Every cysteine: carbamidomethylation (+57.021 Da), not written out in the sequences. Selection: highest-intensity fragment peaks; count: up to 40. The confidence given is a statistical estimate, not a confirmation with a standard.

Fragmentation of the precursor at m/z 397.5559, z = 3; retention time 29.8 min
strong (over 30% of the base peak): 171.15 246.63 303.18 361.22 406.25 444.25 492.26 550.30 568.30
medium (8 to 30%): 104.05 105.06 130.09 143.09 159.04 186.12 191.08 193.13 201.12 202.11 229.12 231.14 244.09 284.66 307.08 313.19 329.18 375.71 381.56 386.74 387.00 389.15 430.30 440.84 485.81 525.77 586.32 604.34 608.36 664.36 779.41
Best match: VVNVSSIMSVR [secure]
Modifications: none
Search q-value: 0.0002
Protein: Carbonyl reductase [NADPH] 1 (CBR1, P16152)
Residues: 135-145
Fragment matches:
361.22 → y3
492.26 → y4
246.63 → y4++
303.18 → y5++
779.41 → y7
313.19 → b3
586.32 → b6
568.30 → b6-H2O
171.15 → a2
104.05 → imm(M)

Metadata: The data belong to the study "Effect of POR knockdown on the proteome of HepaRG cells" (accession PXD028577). Derived from Homo sapiens. Proteomic effects of CRISPR/Cas9-mediated POR knockdown in the human hepatic cell line HepaRG were studied. Two independent POR knockdown lines were compared with a vector control line using label-free LC-MS/MS, with three biological replicates each. The sample: strain: HepaRG; material: differentiated HepaRG cells. For digestion, trypsin was used. The mass spectrometer was 6550 iFunnel Q-TOF LC/MS.